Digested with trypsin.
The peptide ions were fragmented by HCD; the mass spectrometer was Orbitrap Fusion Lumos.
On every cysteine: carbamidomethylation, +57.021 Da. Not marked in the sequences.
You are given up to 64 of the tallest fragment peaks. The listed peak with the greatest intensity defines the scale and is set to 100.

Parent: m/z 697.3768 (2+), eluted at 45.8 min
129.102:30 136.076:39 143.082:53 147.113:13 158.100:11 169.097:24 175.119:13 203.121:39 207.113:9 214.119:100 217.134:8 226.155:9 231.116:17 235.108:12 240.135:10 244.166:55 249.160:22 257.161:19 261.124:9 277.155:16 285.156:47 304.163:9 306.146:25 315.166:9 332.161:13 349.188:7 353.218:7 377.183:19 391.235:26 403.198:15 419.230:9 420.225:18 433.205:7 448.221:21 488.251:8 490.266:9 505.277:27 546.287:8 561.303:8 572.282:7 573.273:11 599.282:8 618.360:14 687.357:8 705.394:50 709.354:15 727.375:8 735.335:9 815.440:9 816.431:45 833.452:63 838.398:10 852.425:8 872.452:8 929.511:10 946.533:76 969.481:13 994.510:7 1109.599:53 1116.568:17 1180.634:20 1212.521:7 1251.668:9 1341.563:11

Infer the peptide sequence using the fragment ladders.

The precursor ion (m/z 697.3768, charge 2+) has a neutral mass of 1392.739 Da.

y ions, from the C-terminus, starting at water plus a proton (19.018):
y1 147.113: +128.095 = K
y2 244.166: +97.053 = P
y3 391.235: +147.069 = F
y4 505.277: +114.042 = N
y5 618.360: +113.083 = L/I
y6 705.394: +87.034 = S
y7 833.452: +128.058 = Q
y8 946.533: +113.081 = L/I
y9 1109.599: +163.066 = Y
y10 1180.634: +71.035 = A
y11 1251.668: +71.034 = A
Going from the last y ion to the whole peptide (MH+): 142.08 = tentatively A + A

The b-ion series, read from the N-terminus, with a start of 1.007 (one proton):
b2 143.082: +142.075 = tentatively A + A
b3 214.119: +71.037 = A
b4 285.156: +71.037 = A
b5 448.221: +163.065 = Y
b6 561.303: +113.082 = L/I

That gives [142.075 Da]AAYLQSLNFPK; these steps do not settle the rest. Any L could be I.

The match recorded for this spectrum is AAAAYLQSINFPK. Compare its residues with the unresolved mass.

- AA: calculated 142.074, observed 142.075
Its calculated mass is 1392.740 Da, and the precursor gives 1392.739.

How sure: 0.99
Ion assignments:
129.102	y1-H2O
136.076	immonium Y
143.082	b2
147.113	y1
207.113	int AY-CO
214.119	b3
226.155	y2-H2O
235.108	int AY
244.166	y2
249.160	int YL-CO
257.161	a4
277.155	int YL
285.156	b4
306.146	int AAY
315.166	int SIN
377.183	int AAAY
391.235	y3
419.230	int AAYL
420.225	a5
448.221	b5
488.251	y4-NH3
505.277	y4
561.303	b6
618.360	y5
705.394	y6
815.440	y7-H2O
816.431	y7-NH3
833.452	y7
872.452	b9-NH3
929.511	y8-NH3
946.533	y8
1109.599	y9
1180.634	y10
1251.668	y11